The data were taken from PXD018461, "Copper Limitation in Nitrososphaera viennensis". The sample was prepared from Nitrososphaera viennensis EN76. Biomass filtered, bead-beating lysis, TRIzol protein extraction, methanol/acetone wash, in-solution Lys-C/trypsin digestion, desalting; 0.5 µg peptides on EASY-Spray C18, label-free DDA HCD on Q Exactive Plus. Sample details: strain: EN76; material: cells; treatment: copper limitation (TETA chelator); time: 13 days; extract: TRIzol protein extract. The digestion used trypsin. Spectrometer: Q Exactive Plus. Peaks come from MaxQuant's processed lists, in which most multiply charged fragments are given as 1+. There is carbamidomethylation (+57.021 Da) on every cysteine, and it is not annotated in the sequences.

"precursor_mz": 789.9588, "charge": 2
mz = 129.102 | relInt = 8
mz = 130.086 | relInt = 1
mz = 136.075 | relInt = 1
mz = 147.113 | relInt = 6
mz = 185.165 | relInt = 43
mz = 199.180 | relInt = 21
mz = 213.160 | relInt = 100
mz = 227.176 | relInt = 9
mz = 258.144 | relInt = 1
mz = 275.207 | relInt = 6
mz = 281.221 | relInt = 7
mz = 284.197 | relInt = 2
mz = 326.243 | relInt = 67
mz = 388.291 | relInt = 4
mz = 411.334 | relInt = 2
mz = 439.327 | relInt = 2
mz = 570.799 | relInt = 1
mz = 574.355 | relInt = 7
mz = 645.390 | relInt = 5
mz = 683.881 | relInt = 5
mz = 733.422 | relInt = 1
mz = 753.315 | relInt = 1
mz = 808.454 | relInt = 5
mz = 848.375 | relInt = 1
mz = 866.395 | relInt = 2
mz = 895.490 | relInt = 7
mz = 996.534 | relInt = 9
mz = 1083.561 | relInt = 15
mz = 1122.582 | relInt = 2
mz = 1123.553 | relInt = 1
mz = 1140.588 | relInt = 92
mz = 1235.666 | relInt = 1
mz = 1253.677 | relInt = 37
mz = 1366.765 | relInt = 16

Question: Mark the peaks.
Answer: b2 213.16 | y11 1140.59 | b3 326.24 | a2 185.17 | y12 1253.68 | int(LI-CO) 199.18 | y13 1366.77 | y10 1083.56 | int(LI) 227.18 | y9 996.53 | y1-H2O 129.10 | y5 574.36 | y8 895.49 | y2 275.21 | y1 147.11 | y13++ 683.88 | y7 808.45 | y6 645.39 | y3 388.29 | a4 411.33 | b4 439.33 | y11-H2O 1122.58 | int(LIG) 284.20 | y11++ 570.80 | Imm-Y 136.08 | y1-NH3 130.09 | y12-H2O 1235.67 | y14++ 733.42 | int(IGS) 258.14 | y11-NH3 1123.55

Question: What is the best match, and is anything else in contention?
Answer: IVLIGSTSYAGEIKK
Estimated confidence: 0.99

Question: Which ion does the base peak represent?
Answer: The ion at m/z 213.160 is b2, corresponding to the first 2 residues (IV), charge 1+.

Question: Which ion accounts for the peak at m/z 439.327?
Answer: m/z 439.327 represents b4, namely the first 4 residues (IVLI), charge 1+.